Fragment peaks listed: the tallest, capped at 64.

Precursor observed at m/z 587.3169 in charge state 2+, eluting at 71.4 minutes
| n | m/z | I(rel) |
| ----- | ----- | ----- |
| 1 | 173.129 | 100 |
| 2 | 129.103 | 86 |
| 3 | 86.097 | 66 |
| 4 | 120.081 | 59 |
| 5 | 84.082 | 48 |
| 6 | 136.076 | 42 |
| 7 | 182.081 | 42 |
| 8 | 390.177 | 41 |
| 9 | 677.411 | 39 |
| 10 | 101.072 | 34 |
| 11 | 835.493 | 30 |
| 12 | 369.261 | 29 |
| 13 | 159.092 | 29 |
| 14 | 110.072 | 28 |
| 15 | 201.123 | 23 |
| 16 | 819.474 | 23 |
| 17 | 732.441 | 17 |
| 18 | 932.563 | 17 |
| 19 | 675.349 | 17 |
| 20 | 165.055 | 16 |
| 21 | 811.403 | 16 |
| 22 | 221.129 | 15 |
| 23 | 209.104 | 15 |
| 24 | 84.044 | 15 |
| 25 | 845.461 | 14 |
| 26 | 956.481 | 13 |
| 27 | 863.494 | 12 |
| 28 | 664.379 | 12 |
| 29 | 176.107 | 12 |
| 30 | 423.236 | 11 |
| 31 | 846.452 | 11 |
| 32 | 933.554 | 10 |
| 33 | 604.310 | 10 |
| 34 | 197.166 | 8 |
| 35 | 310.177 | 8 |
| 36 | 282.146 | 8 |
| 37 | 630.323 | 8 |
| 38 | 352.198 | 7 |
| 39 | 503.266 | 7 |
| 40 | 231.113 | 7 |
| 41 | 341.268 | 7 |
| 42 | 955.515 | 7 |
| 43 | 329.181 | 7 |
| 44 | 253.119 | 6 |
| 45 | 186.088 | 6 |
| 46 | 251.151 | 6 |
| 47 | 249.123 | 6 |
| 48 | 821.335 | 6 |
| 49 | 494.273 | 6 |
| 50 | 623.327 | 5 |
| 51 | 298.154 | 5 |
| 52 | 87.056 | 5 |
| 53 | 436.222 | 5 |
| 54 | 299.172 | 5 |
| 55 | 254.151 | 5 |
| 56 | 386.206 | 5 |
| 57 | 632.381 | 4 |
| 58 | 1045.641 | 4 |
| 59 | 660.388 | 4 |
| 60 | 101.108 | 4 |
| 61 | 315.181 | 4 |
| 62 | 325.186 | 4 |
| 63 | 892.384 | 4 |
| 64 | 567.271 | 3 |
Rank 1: SIQGLATIHAY
Match confidence: 0.99
Modified residues: none; Theoretical neutral mass: 1172.6190 Da; Precursor mass error: +0.2 ppm; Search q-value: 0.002; Organism: Homo sapiens; Precursor neutral mass: 1172.619 Da; Order not fixed by the main ion series: S1-I2
Assignments: 182.081 -> y1, 253.119 -> y2, 390.177 -> y3, 503.266 -> y4, 604.310 -> y5, 675.349 -> y6, 845.461 -> y8, 423.236 -> y8^2, 201.123 -> b2, 329.181 -> b3, 386.206 -> b4, 955.515 -> y9-18, 956.481 -> y9-17, 173.129 -> a2, 299.172 -> int. IQG, 352.198 -> int. TIH, 84.044 -> imm. Q-17, 86.097 -> imm. L/I, 101.072 -> imm. Q, 110.072 -> imm. H, 136.076 -> imm. Y
Probably co-isolated: KLLSPILARY (2+), giving 732.441 -> y6, 819.474 -> y7, 932.563 -> y8, 1045.641 -> y9

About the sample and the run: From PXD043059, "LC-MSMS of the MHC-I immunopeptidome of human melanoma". Source species: Homo sapiens. The sample: extract: MHC class I immunoprecipitated peptides. These are peptides measured without any protease digest. For these measurements the instrument was orbitrap.